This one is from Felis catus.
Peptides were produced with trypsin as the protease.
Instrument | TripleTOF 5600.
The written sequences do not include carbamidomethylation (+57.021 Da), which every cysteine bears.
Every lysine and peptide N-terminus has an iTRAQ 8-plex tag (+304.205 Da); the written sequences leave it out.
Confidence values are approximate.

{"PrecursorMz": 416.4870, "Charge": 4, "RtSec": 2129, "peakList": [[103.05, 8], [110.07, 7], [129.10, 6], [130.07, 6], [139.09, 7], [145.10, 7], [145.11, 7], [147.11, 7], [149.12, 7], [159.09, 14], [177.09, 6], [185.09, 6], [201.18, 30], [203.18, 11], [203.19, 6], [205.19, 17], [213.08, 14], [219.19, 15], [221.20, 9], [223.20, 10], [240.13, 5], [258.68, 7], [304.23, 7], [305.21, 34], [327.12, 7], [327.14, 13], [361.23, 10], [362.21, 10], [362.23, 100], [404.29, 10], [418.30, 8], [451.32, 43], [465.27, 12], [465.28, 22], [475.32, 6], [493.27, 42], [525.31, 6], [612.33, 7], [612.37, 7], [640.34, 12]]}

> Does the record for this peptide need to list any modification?
None to report.

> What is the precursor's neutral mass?
M = (m/z − 1.00728) × 4 = 1661.919 Da.

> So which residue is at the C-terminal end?
That is lysine (K).

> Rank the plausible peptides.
{"GMFPDNFVK": 0.90}

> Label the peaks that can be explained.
{"451.32": "y1", "362.23": "b1", "493.27": "b2", "640.34": "b3", "465.28": "a2", "305.21": "cleaved tag"}

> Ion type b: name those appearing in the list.
b1, b2 and b3.

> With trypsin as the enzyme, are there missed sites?
No.

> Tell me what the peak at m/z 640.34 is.
m/z 640.34 represents b3, namely the first 3 residues (GMF), charge 1+.

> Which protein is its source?
CD2 associated protein (CD2AP, A0ABI7XU00), residues 47 to 55.